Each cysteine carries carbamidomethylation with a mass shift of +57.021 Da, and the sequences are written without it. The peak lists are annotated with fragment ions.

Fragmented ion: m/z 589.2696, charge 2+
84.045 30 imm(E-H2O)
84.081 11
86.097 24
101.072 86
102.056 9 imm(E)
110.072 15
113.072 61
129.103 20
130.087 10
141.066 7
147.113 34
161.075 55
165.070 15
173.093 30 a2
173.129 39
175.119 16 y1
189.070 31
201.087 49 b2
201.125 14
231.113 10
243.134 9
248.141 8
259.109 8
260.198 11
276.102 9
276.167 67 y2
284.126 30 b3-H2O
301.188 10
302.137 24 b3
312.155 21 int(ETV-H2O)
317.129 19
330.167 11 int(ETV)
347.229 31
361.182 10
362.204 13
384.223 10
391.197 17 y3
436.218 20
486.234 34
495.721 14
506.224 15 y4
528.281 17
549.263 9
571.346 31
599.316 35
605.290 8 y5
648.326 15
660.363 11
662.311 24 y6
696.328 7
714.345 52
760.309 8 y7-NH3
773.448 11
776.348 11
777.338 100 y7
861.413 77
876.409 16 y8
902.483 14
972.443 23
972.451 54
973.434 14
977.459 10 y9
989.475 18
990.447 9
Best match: AETVDGVN[+0.9840]DTR (0.99)
Formula: C46H76N14O22
Calculated monoisotopic mass: 1176.5259 Da
Mass error: -1.0 ppm
Intensity explained: 32%
Neutral mass: 1176.525 Da
Stretches of unproven order: A1-E2

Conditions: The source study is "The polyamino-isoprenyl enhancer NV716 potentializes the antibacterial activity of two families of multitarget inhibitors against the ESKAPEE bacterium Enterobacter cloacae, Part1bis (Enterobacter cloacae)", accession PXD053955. The sample comes from Enterobacter cloacae. Sample details: strain: ATCC 23355; material: cell lysate; extract: streptavidin enrichment of click-labelled proteins. The proteins had been digested by trypsin. Acquisition was done on Q Exactive Plus. Fragment m/z values are singly charged equivalents where a charge could be assigned, and as recorded otherwise.